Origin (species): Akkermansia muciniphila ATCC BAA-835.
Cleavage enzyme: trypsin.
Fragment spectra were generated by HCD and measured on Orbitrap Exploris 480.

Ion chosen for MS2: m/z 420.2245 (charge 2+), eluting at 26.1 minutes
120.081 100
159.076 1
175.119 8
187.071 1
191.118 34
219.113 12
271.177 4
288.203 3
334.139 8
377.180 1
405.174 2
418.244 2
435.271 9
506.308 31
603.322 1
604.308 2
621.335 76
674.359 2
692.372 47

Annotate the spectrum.
y1 +R (175.119); y2 +I (288.203); y3 +F (435.271); y4 +A (506.308); y5 +D (621.335); y6 +A (692.372); b2 +FA (219.113); b3 +D (334.139); b4 +A (405.174); y2-NH3 (271.177); y3-NH3 (418.244); y5-H2O (603.322); y5-NH3 (604.308); y6-H2O (674.359); a2 (191.118); a4 (377.180); internal AD-CO (159.076); internal AD (187.071); F immonium (120.081)

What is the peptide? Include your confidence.
FADAFIR
Confidence: 0.99
Close rivals: none

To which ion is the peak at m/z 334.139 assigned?
It is b3 at m/z 334.139: the first 3 residues (FAD), charge 1+.

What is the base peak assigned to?
The signal at m/z 120.081 is annotated F immonium: the immonium ion of phenylalanine.